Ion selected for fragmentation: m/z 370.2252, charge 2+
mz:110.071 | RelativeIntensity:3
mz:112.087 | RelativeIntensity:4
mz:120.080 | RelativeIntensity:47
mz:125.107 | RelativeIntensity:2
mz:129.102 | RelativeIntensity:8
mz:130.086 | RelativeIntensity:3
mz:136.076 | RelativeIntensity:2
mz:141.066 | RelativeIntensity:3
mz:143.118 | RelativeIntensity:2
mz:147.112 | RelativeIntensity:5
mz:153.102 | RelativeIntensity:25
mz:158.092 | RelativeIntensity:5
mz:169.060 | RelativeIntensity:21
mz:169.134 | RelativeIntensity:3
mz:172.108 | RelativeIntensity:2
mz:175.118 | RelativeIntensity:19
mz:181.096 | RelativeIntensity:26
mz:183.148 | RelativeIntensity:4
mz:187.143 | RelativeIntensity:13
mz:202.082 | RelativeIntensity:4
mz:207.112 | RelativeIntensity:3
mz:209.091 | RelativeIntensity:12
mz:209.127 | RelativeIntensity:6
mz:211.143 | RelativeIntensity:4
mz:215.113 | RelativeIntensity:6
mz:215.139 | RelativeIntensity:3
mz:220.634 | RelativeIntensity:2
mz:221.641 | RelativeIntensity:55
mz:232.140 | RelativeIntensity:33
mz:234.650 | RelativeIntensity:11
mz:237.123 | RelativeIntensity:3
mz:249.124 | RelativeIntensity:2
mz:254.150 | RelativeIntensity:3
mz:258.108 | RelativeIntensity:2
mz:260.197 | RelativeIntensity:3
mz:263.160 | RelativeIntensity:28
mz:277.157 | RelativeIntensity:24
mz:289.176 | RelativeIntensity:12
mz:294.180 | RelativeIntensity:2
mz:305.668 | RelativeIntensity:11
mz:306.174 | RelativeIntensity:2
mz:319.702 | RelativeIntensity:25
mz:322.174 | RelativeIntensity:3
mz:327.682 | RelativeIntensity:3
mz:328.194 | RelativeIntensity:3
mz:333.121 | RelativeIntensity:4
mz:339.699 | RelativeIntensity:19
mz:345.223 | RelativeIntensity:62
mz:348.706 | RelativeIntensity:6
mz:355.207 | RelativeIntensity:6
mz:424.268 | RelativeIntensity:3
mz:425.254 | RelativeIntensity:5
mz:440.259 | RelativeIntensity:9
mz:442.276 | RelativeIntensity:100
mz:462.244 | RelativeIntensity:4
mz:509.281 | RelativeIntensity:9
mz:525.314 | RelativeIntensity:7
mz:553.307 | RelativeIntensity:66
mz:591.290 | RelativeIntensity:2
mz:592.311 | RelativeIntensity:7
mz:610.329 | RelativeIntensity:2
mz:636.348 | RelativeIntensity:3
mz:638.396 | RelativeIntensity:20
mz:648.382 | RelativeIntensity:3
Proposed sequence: TLT[Dehydrated]PLGR
Confidence: 0.90
Runners-up: n/a
Modified residues: dehydration on T3; Mass error: -4.0 ppm; Matched intensity: 57%; Backbone bonds with an ion: 6 of 6; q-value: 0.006; Residues the ladder does not order: none
Matched peaks: 112.087 [immonium R-NH3], 153.102 [int(T[Dehydrated]P-CO)], 158.092 [y1-NH3], 175.118 [y1], 181.096 [int(T[Dehydrated]P)], 183.148 [int(PL-CO)], 187.143 [a2], 211.143 [int(PL)], 215.113 [y2-NH3], 215.139 [b2], 221.641 [y4++], 232.140 [y2], 263.160 [y5++], 294.180 [int(LT[Dehydrated]P)], 319.702 [y6++], 328.194 [y3-NH3], 345.223 [y3], 424.268 [y4-H2O], 425.254 [y4-NH3], 442.276 [y4], 525.314 [y5], 638.396 [y6]

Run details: Species sampled: Homo sapiens. Sample conditions: strain: A549; material: cell lysate immunoprecipitate; genotype: FGFR3 overexpression; extract: anti-FLAG immunoprecipitation. Proteolysis: trypsin. How were the spectra acquired? On Orbitrap Exploris 480, using HCD.